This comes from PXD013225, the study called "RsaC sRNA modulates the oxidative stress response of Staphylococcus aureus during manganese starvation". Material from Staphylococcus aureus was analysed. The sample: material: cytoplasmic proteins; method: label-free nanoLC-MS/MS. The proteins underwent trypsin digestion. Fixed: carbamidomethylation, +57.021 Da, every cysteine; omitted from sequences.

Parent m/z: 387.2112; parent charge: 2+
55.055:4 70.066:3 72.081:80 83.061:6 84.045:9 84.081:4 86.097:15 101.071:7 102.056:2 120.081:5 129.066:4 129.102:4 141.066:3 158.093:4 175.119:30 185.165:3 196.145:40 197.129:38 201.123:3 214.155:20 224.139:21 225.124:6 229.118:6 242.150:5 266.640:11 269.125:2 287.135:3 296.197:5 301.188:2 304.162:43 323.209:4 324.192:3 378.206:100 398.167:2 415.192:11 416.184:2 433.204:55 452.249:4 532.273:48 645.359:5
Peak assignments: 378.206 is precursor-H2O^2, 72.081 is immonium V, 433.204 is y(3), 532.273 is y(4), 304.162 is y(2), 175.119 is y(1), 224.139 is b(3)-H2O, 214.155 is a(3), 86.097 is immonium L/I, 415.192 is y(3)-H2O, 266.640 is y(4)^2, 84.045 is immonium E-H2O, 101.071 is a(2), 229.118 is VE internal, 242.150 is b(3), 645.359 is y(5), 129.066 is b(2), 452.249 is b(5)-H2O, 323.209 is b(4)-H2O, 158.093 is y(1)-NH3, 201.123 is VE-CO internal, 287.135 is y(2)-NH3, 102.056 is immonium E
Leading candidate: GALVEER
Confidence in the match: 0.70
Could also be: GAVLEER (confidence 0.05)
Neutral mass: 772.408 Da